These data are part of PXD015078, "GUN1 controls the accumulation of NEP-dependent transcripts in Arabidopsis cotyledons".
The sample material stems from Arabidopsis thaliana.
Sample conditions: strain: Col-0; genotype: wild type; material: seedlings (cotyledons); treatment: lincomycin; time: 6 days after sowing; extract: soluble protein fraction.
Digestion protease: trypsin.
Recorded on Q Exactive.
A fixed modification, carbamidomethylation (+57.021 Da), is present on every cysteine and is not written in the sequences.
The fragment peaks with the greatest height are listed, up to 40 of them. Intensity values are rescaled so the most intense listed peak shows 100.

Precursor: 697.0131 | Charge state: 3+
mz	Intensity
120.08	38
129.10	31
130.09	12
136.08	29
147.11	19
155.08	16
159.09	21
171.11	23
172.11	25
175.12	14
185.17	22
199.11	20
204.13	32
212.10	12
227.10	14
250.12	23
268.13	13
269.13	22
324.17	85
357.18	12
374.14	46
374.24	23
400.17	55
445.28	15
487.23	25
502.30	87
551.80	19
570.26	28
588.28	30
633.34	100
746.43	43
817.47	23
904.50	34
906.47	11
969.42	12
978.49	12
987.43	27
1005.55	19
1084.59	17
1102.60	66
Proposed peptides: {"GGPGMPEM[Oxidation]LTPTSAIMGAGLGK": "95%"}
Modified residues: oxidation on M8 | Matched intensity: 73% | Backbone bonds with an ion: 14 of 21 | Observed mass: 2088.017 Da
Peak annotations: y1-H2O+ (129.10) | y1-NH3+ (130.09) | y1+ (147.11) | int(GP) (155.08) | int(GL) (171.11) | int(TP) (199.11) | y2+ (204.13) | b3+ (212.10) | int(PE) (227.10) | b4+ (269.13) | int(PTSA) (357.18) | int(PEM[Oxidation]) (374.14) | y4+ (374.24) | b5+ (400.17) | y5+ (445.28) | int(PEM[Oxidation]L) (487.23) | y6+ (502.30) | y12++ (551.80) | int(PEM[Oxidation]LT) (588.28) | y7+ (633.34) | y8+ (746.43) | y9+ (817.47) | y10+ (904.50) | b10-H2O+ (969.42) | b10+ (987.43) | y11+ (1005.55) | y12-H2O+ (1084.59) | y12+ (1102.60)